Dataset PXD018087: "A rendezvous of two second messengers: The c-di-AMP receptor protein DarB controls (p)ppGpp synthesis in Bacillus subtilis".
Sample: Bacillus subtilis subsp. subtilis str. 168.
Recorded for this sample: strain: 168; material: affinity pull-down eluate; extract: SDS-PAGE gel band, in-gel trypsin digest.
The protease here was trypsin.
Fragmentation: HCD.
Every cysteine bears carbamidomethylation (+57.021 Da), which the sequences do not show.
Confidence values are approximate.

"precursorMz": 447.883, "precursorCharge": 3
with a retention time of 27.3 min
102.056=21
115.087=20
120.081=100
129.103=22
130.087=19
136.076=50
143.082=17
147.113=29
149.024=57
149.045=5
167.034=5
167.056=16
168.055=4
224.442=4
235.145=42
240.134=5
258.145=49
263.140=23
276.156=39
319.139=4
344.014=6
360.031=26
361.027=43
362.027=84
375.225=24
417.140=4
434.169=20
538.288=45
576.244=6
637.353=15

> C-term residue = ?
The residue is lysine (K).

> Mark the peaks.
147.113,y1
276.156,y2
375.225,y3
538.288,y4
637.353,y5
143.082,b2
576.244,b6
129.103,y1-H2O
130.087,y1-NH3
258.145,y2-H2O
115.087,a2
235.145,VY-CO internal
263.140,VY internal
319.139,FGN internal
434.169,FGND internal
102.056,E immonium
120.081,F immonium
136.076,Y immonium

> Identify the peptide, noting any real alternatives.
AAFGNDEVYVEK, secure, 99%

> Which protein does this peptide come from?
Pyruvate carboxylase (pyc, Q9KWU4), residues 195 to 206.

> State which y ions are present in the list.
y1, y2, y3, y4 and y5.

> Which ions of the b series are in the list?
b2 and b6.

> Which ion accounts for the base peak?
m/z 120.081 = F immonium; the immonium ion of phenylalanine.